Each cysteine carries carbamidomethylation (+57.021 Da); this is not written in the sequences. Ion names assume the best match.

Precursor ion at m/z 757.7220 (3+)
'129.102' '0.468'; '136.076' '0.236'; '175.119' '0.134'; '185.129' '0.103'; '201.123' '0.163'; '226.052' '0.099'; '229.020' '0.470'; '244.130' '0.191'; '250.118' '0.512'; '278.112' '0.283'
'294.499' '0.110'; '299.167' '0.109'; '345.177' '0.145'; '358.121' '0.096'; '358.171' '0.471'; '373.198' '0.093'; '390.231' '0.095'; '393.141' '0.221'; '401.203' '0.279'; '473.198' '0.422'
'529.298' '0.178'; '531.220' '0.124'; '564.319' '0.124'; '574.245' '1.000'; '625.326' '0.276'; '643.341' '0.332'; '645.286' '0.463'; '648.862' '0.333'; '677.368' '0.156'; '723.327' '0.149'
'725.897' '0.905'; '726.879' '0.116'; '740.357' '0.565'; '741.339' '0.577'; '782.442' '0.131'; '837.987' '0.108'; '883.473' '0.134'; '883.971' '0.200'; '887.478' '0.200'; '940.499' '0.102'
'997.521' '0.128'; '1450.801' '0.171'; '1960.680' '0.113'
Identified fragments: 129.102: y1-H2O+, 136.076: imm. Y, 250.118: a2+, 278.112: b2+, 393.141: b3+, 648.862: y12++, 677.368: y13++, 725.897: y14++, 782.442: y15++, 883.473: y17++, 883.971: y17++ 13C, 887.478: y8+, 997.521: y19++, 1450.801: y14+
Best candidate: NYDLSDLPGPPSKPQVTDVTK
Est. probability: 90%
Intensity explained: 36% | Bond coverage: 8 of 20 | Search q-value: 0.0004 | Source protein: Roundabout homolog 2 (ROBO2, Q9HCK4) | Location: 515-535

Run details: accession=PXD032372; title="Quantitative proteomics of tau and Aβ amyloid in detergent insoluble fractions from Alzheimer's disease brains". Sample: Homo sapiens. Experimental condition: material: frontal cortex; clinical group: Alzheimer's disease. Proteolysis: trypsin. Data were collected with HCD fragmentation on Orbitrap Eclipse.